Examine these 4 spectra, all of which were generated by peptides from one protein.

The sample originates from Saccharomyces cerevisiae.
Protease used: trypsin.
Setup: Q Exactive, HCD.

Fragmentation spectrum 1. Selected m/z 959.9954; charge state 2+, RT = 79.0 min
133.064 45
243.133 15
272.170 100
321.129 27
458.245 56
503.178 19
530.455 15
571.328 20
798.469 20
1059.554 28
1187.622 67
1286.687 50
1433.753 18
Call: LENEFVQNFNILWPR, 0.99
Peaks accounted for: 243.13 = b2 | 272.17 = y2 | 458.25 = y3 | 571.33 = y4 | 798.47 = y6 | 1059.55 = y8 | 1187.62 = y9 | 1286.69 = y10 | 1433.75 = y11

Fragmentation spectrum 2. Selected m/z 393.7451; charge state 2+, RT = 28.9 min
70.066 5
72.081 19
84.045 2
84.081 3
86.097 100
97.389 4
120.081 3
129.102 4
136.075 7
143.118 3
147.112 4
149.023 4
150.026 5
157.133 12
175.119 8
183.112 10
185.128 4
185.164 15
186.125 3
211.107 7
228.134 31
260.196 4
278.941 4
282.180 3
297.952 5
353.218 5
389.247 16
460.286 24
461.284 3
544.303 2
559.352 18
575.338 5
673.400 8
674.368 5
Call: LNVALTR, 0.99
Peaks accounted for: 72.08 = immonium V | 86.10 = immonium L/I | 157.13 = internal AL-CO | 175.12 = y1 | 185.13 = internal AL | 211.11 = b2-NH3 | 228.13 = b2 | 389.25 = y3 | 460.29 = y4 | 559.35 = y5 | 673.40 = y6

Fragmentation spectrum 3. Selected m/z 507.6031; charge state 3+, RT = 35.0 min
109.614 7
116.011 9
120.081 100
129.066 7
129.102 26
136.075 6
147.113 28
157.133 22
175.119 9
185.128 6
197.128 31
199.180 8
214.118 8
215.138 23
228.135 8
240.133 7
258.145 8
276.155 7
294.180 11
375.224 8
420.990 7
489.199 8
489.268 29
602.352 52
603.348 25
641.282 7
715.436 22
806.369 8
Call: NEKDTAFIINVEK, 0.99
Peaks accounted for: 120.08 = immonium F | 129.10 = y1-H2O | 147.11 = y1 | 214.12 = internal NV | 228.14 = internal IN | 258.15 = y2-H2O | 276.16 = y2 | 375.22 = y3 | 489.27 = y4 | 602.35 = y5 | 715.44 = y6 | 806.37 = b7

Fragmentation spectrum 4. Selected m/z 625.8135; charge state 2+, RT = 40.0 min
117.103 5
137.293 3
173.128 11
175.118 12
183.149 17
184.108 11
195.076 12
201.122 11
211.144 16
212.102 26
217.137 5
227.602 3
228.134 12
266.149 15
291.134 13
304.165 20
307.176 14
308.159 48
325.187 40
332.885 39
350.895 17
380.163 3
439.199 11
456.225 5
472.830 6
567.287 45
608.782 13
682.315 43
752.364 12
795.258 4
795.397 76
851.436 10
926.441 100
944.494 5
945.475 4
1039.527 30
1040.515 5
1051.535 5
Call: NPLMLDTQYR, 0.99
Peaks accounted for: 175.12 = y1 | 183.15 = internal PL-CO | 184.11 = a2 | 195.08 = b2-NH3 | 211.14 = internal PL | 212.10 = b2 | 307.18 = b3-H2O | 308.16 = b3-NH3 | 325.19 = b3 | 439.20 = b4-NH3 | 456.23 = b4 | 567.29 = y4 | 682.32 = y5 | 795.40 = y6 | 926.44 = y7 | 1039.53 = y8

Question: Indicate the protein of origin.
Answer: Putative ATP-dependent RNA helicase ECM32 (ECM32, P32644).

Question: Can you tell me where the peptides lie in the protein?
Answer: LENEFVQNFNILWPR (496-510), NEKDTAFIINVEK (511-523), NPLMLDTQYR (876-885), LNVALTR (1074-1080).

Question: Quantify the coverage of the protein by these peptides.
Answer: The coverage comes to 45 of 1121 residues, or 4%.